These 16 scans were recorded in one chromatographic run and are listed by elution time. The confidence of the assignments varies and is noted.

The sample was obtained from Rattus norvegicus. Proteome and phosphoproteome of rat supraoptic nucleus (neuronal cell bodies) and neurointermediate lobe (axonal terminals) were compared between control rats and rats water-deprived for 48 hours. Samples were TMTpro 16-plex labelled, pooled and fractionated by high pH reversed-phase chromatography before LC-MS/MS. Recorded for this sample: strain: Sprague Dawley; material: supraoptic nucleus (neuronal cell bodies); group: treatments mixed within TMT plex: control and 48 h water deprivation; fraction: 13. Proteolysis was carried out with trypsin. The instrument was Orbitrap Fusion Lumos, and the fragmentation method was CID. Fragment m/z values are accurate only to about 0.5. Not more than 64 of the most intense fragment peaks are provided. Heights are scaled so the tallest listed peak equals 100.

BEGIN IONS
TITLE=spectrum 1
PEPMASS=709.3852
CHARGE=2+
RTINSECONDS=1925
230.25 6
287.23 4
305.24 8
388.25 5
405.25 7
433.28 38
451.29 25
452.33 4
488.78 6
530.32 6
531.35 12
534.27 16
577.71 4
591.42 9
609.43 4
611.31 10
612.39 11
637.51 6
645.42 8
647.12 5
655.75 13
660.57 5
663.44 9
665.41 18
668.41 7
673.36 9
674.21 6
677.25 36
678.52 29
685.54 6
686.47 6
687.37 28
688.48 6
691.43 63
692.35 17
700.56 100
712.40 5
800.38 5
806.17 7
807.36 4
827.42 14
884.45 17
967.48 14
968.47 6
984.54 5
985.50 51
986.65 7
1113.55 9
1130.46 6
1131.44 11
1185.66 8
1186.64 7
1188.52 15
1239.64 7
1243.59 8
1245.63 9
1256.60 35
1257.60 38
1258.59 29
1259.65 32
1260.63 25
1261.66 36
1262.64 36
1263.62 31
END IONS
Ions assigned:
mz,ion
405.25,a1
433.28,b1
451.29,y1
452.33,y1 isotope
534.27,b2
591.42,b3
611.31,y2
700.56,p-18^2
712.40,y3
827.42,y4
884.45,y5
967.48,b6
985.50,y6
986.65,y6 isotope
Top hit: [TMTpro]-QTGN[Deamidated]TC[Carbamidomethyl]K[TMTpro]
Probability correct: 98%
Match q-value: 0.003
From protein: Synaptophysin (Syp, P07825)
Protein positions: 180-186
Protein's organism: Rattus norvegicus
Residues whose order the peaks leave open: none

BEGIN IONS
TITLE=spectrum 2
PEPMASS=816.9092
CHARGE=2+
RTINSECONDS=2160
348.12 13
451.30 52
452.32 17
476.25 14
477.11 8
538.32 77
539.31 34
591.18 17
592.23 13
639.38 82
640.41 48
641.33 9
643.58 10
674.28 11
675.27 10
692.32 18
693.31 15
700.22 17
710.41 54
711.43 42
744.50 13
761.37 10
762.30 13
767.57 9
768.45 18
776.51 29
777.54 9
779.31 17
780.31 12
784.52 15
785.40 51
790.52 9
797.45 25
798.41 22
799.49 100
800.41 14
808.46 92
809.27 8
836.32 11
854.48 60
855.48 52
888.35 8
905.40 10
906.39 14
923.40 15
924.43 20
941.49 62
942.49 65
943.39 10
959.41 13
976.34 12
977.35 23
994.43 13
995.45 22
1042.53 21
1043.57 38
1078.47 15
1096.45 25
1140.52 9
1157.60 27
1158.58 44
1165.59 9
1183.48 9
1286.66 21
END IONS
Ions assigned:
mz,ion
348.12,b3
451.30,y1
452.32,y1 isotope
476.25,b4
538.32,y2
539.31,y2 isotope
591.18,b5
639.38,y3
643.58,y10^2
674.28,b6-18
692.32,b6
710.41,y4
761.37,b7-18
762.30,b7-17
779.31,b7
797.45,y5
836.32,b8
854.48,y6
905.40,b9-18
906.39,b9-17
923.40,b9
924.43,y7-17
941.49,y7
976.34,b10-18
977.35,b10-17
994.43,b10
1042.53,y8
1078.47,b11-17
1140.52,y9-17
1157.60,y9
Top hit: M[Oxidation]SLQDTSGSATSK[TMTpro]
Probability correct: 99%
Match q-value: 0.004
From protein: Microtubule-associated protein 2 (Map2, P15146)
Protein positions: 352-364
Protein's organism: Rattus norvegicus
Residues whose order the peaks leave open: M1-L3

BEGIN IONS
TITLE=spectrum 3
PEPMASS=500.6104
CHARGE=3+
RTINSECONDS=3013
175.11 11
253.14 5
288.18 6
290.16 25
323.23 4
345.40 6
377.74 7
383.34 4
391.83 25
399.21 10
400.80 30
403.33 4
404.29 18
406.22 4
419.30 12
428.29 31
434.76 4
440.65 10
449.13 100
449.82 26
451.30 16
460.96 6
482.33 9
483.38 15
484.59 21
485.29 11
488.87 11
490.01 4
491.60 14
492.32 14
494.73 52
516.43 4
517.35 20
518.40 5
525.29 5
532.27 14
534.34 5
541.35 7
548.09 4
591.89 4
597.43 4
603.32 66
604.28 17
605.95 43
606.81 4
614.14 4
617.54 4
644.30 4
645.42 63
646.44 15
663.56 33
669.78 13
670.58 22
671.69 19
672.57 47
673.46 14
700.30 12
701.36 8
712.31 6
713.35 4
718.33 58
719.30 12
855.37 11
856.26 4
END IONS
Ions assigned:
mz,ion
175.11,y1
290.16,y2
391.83,b4^2
404.29,b1
419.30,y3 or y7-18^2
428.29,y7^2
449.13,b5^2
483.38,y8-18^2
492.32,y8^2
494.73,p-18^3
517.35,b2
518.40,b2 isotope
532.27,y4
541.35,b7^2
603.32,y5
604.28,y5 isotope
605.95,b8^2
645.42,b3
646.44,b3 isotope
663.56,b9^2
700.30,y6-18
718.33,y6
719.30,y6 isotope
855.37,y7
856.26,y7 isotope
Top hit: [TMTpro]-VIQHN[Deamidated]ALEDR
Probability correct: 99%
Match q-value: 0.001
From protein: Dynamin-like GTPase OPA1, mitochondrial (Opa1, Q2TA68)
Protein positions: 724-733
Protein's organism: Rattus norvegicus
Residues whose order the peaks leave open: none

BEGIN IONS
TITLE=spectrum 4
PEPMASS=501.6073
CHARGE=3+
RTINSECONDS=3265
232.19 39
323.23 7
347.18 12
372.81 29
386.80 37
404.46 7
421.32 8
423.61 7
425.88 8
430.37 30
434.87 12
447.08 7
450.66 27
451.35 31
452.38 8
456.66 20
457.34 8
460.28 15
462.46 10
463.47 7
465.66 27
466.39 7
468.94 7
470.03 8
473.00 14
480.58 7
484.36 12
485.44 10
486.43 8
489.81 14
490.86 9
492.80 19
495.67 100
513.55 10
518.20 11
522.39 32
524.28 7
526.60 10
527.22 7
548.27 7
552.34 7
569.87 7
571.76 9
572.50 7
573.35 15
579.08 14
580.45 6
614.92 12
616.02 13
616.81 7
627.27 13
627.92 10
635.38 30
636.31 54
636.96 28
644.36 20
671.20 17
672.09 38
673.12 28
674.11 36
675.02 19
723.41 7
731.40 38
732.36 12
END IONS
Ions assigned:
mz,ion
232.19,y2
347.18,y3
386.80,b4^2
430.37,b5^2
434.87,y8^2
460.28,y4
495.67,p-18^3
522.39,b7^2 or b2
569.87,b8-18^2
573.35,y5
579.08,b8^2
635.38,b3
636.31,b9^2
644.36,y6
731.40,y7
732.36,y7 isotope
Top hit: [TMTpro]-GC[Carbamidomethyl]LHSAILN[Deamidated]GR
Probability correct: 99%
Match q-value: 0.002
From protein: Chondroitin sulfate proteoglycan 4 (Cspg4, Q00657)
Protein positions: 169-179
Protein's organism: Rattus norvegicus
Residues whose order the peaks leave open: G1-L3, G10-R11

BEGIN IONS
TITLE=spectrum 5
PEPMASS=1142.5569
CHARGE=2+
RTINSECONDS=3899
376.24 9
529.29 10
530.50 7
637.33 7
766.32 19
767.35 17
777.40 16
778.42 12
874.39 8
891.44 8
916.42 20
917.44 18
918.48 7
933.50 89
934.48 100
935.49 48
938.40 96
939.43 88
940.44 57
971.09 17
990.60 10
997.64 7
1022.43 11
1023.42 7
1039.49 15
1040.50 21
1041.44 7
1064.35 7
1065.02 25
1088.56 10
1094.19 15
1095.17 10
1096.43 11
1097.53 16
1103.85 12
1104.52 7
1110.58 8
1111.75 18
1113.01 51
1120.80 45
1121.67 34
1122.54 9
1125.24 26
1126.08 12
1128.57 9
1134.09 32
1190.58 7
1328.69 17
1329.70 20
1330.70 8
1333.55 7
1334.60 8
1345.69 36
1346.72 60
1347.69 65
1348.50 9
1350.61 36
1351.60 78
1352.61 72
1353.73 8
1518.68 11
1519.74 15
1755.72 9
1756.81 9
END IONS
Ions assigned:
mz,ion
376.24,b1
529.29,y4
637.33,b3
766.32,b4
916.42,y7-17
933.50,y7
938.40,b6
997.64,b15-18^2
1022.43,b7-17
1023.42,b7-17 isotope
1039.49,b7
1110.58,a8
1128.57,y9-17
1328.69,y11-17
1333.55,b10-17
1345.69,y11
1350.61,b10
Top hit: [TMTpro]-ATC[Carbamidomethyl]EGDTVPDFQETRPR with an M+1 precursor
Probability correct: 90%
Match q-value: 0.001
From protein: Endophilin-B2 (Sh3glb2, Q5PPJ9)
Protein positions: 186-202
Protein's organism: Rattus norvegicus
Residues whose order the peaks leave open: T2-C3, G5-D6, V8-D10, F11-E13, T14-R17

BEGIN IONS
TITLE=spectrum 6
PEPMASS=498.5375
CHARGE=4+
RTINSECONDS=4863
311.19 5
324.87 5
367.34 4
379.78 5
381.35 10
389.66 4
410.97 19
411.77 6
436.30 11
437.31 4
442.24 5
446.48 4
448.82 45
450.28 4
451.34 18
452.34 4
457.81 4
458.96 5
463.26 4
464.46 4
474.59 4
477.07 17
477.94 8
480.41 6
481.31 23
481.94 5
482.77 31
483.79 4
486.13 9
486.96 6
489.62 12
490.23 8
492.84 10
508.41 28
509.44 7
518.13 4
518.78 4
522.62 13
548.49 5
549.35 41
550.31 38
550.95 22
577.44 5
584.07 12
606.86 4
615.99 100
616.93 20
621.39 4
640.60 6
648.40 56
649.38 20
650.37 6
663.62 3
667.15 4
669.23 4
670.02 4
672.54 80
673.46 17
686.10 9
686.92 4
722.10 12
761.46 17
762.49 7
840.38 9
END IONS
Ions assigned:
mz,ion
410.97,y8^3
436.30,b1
437.31,b1 isotope
451.34,y1
452.34,y1 isotope
477.07,y6^2
508.41,y2
509.44,y2 isotope
549.35,b2
615.99,y8^2
621.39,y3
648.40,b3
649.38,b3 isotope
672.54,y9^2
686.10,b9^2
722.10,y10^2
761.46,b4
762.49,b4 isotope
Top hit: [TMTpro]-MIVIMM[Oxidation]GHHLGK[TMTpro]
Probability correct: 95%
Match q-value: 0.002
Peptide ends: one end was not made by the enzyme
Residues whose order the peaks leave open: M5-M6, G7-H9

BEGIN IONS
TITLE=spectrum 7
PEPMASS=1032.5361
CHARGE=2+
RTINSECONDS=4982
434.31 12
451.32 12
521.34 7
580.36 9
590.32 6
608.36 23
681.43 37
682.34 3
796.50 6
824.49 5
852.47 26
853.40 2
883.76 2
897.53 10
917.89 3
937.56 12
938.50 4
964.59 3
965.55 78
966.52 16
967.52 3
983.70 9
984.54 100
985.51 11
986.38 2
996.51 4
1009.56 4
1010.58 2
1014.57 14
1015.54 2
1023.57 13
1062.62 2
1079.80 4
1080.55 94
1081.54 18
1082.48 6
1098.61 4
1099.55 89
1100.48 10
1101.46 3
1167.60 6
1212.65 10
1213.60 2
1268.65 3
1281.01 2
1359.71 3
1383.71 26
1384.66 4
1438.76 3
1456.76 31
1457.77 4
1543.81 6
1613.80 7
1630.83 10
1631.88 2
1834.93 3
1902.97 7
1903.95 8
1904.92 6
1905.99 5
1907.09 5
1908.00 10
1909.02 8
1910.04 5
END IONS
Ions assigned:
mz,ion
434.31,b1
451.32,y1
521.34,b2
580.36,y2 or a3
590.32,b3-18
608.36,b3
681.43,y3
682.34,y3 isotope
796.50,y4
824.49,a5
852.47,b5
853.40,b5 isotope
897.53,y5
937.56,a6
965.55,b6
984.54,y6
985.51,y6 isotope
1023.57,p-18^2
1062.62,b7-18
1080.55,b7
1099.55,y7
1100.48,y7 isotope
1167.60,b8
1212.65,y8
1213.60,y8 isotope
1268.65,b9
1359.71,y9
1383.71,b10
1384.66,b10 isotope
1438.76,y10-18
1456.76,y10
1457.77,y10 isotope
1543.81,y11
1630.83,y12
1631.88,y12 isotope
Top hit: [TMTpro]-ESSPFIN[Deamidated]STDTEK[TMTpro]
Probability correct: 99%
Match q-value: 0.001
From protein: Solute carrier family 12 member 5 (Slc12a5, Q63633)
Protein positions: 47-59
Protein's organism: Rattus norvegicus
Residues whose order the peaks leave open: T11-E12

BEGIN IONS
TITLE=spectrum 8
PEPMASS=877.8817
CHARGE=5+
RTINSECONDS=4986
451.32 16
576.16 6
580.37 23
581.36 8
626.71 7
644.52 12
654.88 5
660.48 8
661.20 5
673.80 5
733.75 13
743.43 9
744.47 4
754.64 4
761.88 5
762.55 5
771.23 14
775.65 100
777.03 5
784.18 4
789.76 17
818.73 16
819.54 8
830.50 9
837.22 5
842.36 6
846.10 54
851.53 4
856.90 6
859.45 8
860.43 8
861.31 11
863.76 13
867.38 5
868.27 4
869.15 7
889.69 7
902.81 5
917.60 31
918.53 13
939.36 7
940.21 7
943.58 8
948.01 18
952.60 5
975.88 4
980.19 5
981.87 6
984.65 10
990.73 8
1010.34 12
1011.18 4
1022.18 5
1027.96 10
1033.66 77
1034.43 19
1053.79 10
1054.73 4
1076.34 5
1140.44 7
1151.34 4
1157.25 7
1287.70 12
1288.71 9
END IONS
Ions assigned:
mz,ion
451.32,y1
580.37,y2
581.36,y2 isotope
644.52,y9^2
733.75,b9^2
743.43,y3
744.47,y3 isotope
818.73,b11^2
830.50,y4
917.60,y5 or y11^2
1010.34,y13^2 or b15-17^2
1033.66,b5-18 or b22^3
1053.79,y14^2
1076.34,b16^2
1287.70,y9
1288.71,y9 isotope
Top hit: [TMTpro]-K[TMTpro]AADGVTLTGINQTGDQSGQNK[TMTpro]PSSVSSYEK[TMTpro] with an M+1 precursor
Probability correct: 85%
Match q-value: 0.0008
From protein: Isoform 2 of Protein kinase C and casein kinase substrate in neurons 2 protein (Pacsin2, Q9QY17-2)
Protein positions: 321-351
Protein's organism: Rattus norvegicus
Residues whose order the peaks leave open: K1-T9, G10-I11, N12-D16, S18-K22, P23-S27

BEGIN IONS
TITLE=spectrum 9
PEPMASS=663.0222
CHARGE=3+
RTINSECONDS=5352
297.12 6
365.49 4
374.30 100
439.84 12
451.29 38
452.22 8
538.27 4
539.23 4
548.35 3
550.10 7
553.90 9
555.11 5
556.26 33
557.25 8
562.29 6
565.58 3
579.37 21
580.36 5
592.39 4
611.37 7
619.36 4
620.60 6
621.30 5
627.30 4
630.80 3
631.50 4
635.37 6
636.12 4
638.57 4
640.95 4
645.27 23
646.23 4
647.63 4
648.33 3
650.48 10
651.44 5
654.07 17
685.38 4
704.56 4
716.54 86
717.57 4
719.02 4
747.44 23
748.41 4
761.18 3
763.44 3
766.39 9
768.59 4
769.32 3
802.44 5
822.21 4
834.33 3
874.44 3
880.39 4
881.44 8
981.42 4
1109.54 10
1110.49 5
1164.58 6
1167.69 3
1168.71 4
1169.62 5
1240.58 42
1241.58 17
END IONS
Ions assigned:
mz,ion
374.30,y4^2
439.84,y5^2
451.29,y1
452.22,y1 isotope
538.27,b5-18
539.23,b5-17
553.90,y7^2
556.26,b5
557.25,b5 isotope
579.37,y2
580.36,y2 isotope
611.37,y8^2
635.37,b6-18
650.48,y3
651.44,y3 isotope
716.54,y10^2
747.44,y4
766.39,b7
881.44,b8
1109.54,b10
1110.49,b10 isotope
1240.58,b11
1241.58,b11 isotope
Top hit: LEQGQPIDDLMPAQK[TMTpro]
Probability correct: 99%
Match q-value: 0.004
From protein: Creatine kinase B-type (Ckb, P07335)
Protein positions: 367-381
Protein's organism: Rattus norvegicus
Residues whose order the peaks leave open: L1-Q5, P6-I7, D9-L10

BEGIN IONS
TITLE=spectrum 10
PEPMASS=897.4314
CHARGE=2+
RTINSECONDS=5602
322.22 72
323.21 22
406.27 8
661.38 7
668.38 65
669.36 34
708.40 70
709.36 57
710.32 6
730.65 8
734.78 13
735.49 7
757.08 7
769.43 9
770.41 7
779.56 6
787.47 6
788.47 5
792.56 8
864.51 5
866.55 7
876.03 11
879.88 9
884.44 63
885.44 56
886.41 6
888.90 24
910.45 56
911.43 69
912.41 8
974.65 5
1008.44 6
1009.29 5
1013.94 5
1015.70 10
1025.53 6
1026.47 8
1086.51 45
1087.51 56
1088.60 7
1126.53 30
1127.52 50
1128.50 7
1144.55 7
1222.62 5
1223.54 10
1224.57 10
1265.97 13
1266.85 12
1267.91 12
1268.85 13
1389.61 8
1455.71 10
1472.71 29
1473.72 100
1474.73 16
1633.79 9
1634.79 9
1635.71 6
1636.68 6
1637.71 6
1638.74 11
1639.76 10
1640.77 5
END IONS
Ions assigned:
mz,ion
322.22,y2
406.27,b1
668.38,b3
669.36,b3 isotope
708.40,y6
769.43,b4
866.55,b5-18
884.44,b5
910.45,y8
1008.44,y9-17
1025.53,y9
1086.51,b7
1126.53,y10
1223.54,y11-18
1224.57,y11-17
1455.71,b11-17
1472.71,b11
Top hit: [TMTpro]-TFDTN[Deamidated]SDGTIDFR
Probability correct: 99%
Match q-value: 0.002
Residues whose order the peaks leave open: F2-D3, S6-D7, G8-D11, F12-R13

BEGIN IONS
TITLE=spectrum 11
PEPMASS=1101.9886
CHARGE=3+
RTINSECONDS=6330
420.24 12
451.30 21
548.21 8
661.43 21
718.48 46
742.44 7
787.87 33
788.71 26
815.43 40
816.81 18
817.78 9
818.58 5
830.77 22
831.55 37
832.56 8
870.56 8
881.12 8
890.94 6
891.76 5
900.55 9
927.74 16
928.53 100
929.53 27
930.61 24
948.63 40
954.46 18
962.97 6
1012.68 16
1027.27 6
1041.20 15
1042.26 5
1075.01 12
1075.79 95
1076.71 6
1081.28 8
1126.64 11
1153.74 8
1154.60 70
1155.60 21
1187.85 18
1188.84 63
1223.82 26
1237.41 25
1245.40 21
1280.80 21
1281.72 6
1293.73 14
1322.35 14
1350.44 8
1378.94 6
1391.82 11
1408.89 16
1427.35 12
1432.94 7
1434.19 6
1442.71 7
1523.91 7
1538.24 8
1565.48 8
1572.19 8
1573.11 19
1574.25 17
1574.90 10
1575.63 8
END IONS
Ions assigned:
mz,ion
420.24,b1
451.30,y1
548.21,b2
661.43,y3
718.48,y4
815.43,b5
830.77,y18^3
831.55,y5
832.56,y5 isotope
890.94,b11^2
900.55,a6 or y20^3
928.53,b6
929.53,b6 isotope
930.61,y6
948.63,b12^2
1012.68,b13^2 or y7-17
1027.27,y14^2
1041.20,b14^2
1075.79,y15^2
1126.64,y8 or a8
1154.60,b8
1155.60,b8 isotope
1187.85,b17^2
1188.84,y17^2
1223.82,y9
1237.41,b18^2
1245.40,y18^2
1280.80,y10
1281.72,y10 isotope
1293.73,b19^2
1322.35,b20^2
1350.44,y20^2
1378.94,y21^2
1391.82,y11-17
1408.89,y11
1427.35,b22^2
1442.71,y22^2
1523.91,y12
Top hit: [TMTpro]-DQGPILPEPPK[TMTpro]N[Deamidated]QGPPVVLGPIK[TMTpro]
Probability correct: 99%
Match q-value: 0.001
From protein: Microtubule-associated protein 6 (Map6, Q63560)
Protein positions: 864-886
Protein's organism: Rattus norvegicus
Residues whose order the peaks leave open: P4-I5, P7-E8, P10-K11, P15-V17, P21-I22

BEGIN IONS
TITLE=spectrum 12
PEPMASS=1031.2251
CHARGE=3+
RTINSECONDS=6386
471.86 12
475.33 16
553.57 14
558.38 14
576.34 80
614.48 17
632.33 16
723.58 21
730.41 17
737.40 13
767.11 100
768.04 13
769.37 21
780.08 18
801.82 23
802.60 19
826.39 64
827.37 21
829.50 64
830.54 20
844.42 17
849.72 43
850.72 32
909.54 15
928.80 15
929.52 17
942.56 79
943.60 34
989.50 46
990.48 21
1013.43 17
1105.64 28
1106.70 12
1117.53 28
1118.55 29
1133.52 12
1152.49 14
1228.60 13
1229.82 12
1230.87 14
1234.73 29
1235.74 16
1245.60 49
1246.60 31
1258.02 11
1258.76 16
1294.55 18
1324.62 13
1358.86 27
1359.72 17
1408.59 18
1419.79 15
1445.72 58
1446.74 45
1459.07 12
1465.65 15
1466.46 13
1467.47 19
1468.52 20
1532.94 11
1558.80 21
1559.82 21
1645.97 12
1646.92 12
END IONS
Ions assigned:
mz,ion
475.33,b2
558.38,b3-18
576.34,b3
632.33,y5
723.58,y12^2
730.41,b5
767.11,b12^2
769.37,y6
780.08,y13^2
826.39,y7
827.37,y7 isotope
829.50,b6
830.54,b6 isotope
942.56,b7
943.60,b7 isotope
989.50,y8
990.48,y8 isotope
1105.64,b8
1106.70,b8 isotope
1117.53,y9
1228.60,y10-17
1234.73,b9
1235.74,b9 isotope
1245.60,y10
1246.60,y10 isotope
1258.02,y22^2
1358.86,b22^2
1408.59,b23^2
1419.79,b11
1445.72,y12
1446.74,y12 isotope
1459.07,b24^2
1532.94,b12
1558.80,y13
1559.82,y13 isotope
1645.97,b13
1646.92,b13 isotope
Top hit: [TMTpro]-GLTPGVIYEGQLISIQQYGHQEVTR with an M+1 precursor
Probability correct: 98%
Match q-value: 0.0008
Residues whose order the peaks leave open: G1-L2, P4-G5, G10-Q11, S14-I15, Q21-E22

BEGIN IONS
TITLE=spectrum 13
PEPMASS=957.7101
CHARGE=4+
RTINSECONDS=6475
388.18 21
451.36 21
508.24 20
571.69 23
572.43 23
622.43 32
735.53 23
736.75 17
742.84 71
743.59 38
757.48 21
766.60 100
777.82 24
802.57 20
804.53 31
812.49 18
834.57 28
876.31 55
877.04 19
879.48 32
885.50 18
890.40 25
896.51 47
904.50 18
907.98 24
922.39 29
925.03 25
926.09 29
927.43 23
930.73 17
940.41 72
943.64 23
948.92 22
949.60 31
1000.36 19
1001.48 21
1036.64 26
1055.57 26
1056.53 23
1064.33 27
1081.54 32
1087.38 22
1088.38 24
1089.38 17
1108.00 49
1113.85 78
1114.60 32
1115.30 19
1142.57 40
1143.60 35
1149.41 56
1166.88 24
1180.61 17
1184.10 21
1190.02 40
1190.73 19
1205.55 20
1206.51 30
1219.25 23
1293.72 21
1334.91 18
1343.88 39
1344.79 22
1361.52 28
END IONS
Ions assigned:
mz,ion
508.24,y4
812.49,b5
885.50,y7
907.98,y16^2
925.03,y22^3
927.43,b6
1000.36,y8
1055.57,b7
1087.38,y9
1142.57,b8
1143.60,b8 isotope
1205.55,b17^2
Top hit: [TMTpro]-GYSSLDQSPDEK[TMTpro]PLVALDTDSDDDFDMSR with an M+1 precursor
Probability correct: 85%
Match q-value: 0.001
From protein: Family with sequence similarity 219, member A (Fam219a, D4AAI7)
Protein positions: 95-123
Protein's organism: Rattus norvegicus
Residues whose order the peaks leave open: G1-L5, P9-P13, L14-L17, D18-D20, D23-F25, D26-R29

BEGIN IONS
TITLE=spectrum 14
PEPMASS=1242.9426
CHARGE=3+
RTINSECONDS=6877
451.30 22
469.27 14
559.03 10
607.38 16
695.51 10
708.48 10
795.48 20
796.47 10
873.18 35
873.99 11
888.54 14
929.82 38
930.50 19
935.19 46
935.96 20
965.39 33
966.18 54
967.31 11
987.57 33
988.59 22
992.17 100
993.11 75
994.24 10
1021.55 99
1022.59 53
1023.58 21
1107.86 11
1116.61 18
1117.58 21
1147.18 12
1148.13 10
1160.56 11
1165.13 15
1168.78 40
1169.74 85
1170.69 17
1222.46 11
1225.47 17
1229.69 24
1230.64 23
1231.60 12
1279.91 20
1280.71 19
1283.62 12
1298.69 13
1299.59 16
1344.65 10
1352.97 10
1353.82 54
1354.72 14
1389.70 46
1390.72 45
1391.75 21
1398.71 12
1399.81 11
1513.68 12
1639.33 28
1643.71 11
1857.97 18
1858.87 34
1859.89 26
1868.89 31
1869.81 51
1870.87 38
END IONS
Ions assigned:
mz,ion
451.30,y1
559.03,b7^2
607.38,y3
695.51,b9^2
708.48,y4
795.48,y5
796.47,y5 isotope
873.18,b12^2
888.54,b5
929.82,b13^2
935.19,y14^2
987.57,b6
988.59,b6 isotope
1021.55,y7
1022.59,y7 isotope
1116.61,b7
1168.78,y8
1222.46,b18^2
1229.69,b8
1230.64,b8 isotope
1279.91,b19^2
1283.62,y9
1352.97,b20^2
1389.70,b9
1390.72,b9 isotope
1398.71,y10
1399.81,y10 isotope
1513.68,y11
1857.97,b13
1868.89,y14
Top hit: [TMTpro]-HGFELVELC[Carbamidomethyl]PEELPEEDDDFPESTGVK[TMTpro] with an M+1 precursor
Probability correct: 99%
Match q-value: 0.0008
From protein: Alpha- and gamma-adaptin-binding protein p34 (Aagab, Q9R0Z7)
Protein positions: 134-160
Protein's organism: Rattus norvegicus
Residues whose order the peaks leave open: H1-L5, P10-E12, P14-E16, P21-E22, G25-V26

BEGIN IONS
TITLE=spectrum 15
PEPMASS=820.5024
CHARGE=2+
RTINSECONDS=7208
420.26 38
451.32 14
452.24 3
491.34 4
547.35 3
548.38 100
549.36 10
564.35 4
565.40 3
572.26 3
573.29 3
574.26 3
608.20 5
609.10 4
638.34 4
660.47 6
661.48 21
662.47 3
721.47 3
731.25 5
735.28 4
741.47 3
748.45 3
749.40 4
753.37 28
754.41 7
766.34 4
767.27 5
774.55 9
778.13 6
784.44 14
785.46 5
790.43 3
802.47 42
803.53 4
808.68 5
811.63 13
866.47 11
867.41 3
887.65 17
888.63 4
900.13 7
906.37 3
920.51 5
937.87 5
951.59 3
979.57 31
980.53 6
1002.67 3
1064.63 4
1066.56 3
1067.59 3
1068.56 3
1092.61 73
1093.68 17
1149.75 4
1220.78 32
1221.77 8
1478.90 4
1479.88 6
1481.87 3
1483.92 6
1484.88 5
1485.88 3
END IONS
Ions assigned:
mz,ion
420.26,b1
451.32,y1
452.24,y1 isotope
491.34,b2
548.38,y2
549.36,y2 isotope
638.34,b3
661.48,y3
662.47,y3 isotope
735.28,b4-18
753.37,b4
754.41,b4 isotope
774.55,y4
811.63,p-18^2
866.47,b5
867.41,b5 isotope
887.65,y5
888.63,y5 isotope
951.59,a6
979.57,b6
980.53,b6 isotope
1002.67,y6
1064.63,a7
1092.61,b7
1093.68,b7 isotope
1149.75,y7
1220.78,y8
1221.77,y8 isotope
Top hit: [TMTpro]-N[Deamidated]AFDLLLPK[TMTpro]
Probability correct: 99%
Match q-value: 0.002
From protein: Adenylosuccinate lyase (Adsl, A6HSY1)
Protein positions: 126-134
Protein's organism: Rattus norvegicus
Residues whose order the peaks leave open: none

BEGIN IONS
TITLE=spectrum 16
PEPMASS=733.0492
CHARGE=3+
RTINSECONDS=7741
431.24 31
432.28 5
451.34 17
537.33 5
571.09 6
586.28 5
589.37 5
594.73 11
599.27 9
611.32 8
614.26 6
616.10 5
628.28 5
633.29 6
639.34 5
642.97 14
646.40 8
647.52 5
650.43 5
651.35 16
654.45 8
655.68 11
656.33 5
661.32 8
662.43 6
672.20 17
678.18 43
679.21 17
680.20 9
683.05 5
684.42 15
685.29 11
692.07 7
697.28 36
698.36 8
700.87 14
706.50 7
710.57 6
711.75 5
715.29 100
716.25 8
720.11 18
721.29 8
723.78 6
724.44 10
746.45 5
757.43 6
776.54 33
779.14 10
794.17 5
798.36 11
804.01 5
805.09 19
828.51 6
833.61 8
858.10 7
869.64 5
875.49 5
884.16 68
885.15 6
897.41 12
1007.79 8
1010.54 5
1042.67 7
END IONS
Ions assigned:
mz,ion
431.24,y4
432.28,y4 isotope
589.37,y6
628.28,y7-18
646.40,y7
655.68,b10^2
684.42,b11^2
720.11,b12^2
776.54,b13^2
805.09,b14^2
884.16,b16^2
Top hit: [TMTpro]-FGQAATMEGIGAIGGTPPAF
Probability correct: 60%